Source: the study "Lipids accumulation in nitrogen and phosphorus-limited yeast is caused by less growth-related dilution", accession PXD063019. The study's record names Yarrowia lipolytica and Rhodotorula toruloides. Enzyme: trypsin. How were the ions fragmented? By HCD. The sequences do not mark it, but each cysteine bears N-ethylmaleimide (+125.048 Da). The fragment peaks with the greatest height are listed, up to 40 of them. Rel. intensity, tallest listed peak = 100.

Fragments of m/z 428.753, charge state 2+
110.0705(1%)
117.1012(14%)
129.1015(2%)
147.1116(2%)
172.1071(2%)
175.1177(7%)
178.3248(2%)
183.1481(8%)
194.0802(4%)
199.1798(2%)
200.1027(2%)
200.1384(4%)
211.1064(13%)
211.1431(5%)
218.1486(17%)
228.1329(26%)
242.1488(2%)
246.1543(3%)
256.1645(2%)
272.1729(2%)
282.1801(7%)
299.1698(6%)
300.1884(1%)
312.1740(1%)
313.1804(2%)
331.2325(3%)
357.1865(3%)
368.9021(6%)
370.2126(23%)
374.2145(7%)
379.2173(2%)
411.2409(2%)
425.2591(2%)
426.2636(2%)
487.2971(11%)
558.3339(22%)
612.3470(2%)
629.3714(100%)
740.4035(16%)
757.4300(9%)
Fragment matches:
ion	m/z
y1 +R	175.1177
y2 +A	246.1543
y3 +Q	374.2145
y4 +L	487.2971
y5 +A	558.3339
y6 +A	629.3714
y7 +Q	757.4300
y7(2+)	379.2173
b2 +VQ	228.1329
b3 +A	299.1698
b4 +A	370.2126
y3-NH3	357.1865
y6-NH3	612.3470
y7-NH3	740.4035
b2-NH3	211.1064
a2	200.1384
QA-CO internal	172.1071
QA internal	200.1027
LQ internal	242.1488
AAL internal	256.1645
Leading candidate: VQAALQAR [confident, 99%]
Chemical formula: C36H65N13O11
Calculated mass: 855.4926 Da
Intensity explained: 76%
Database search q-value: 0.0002
Residues the ladder does not order: none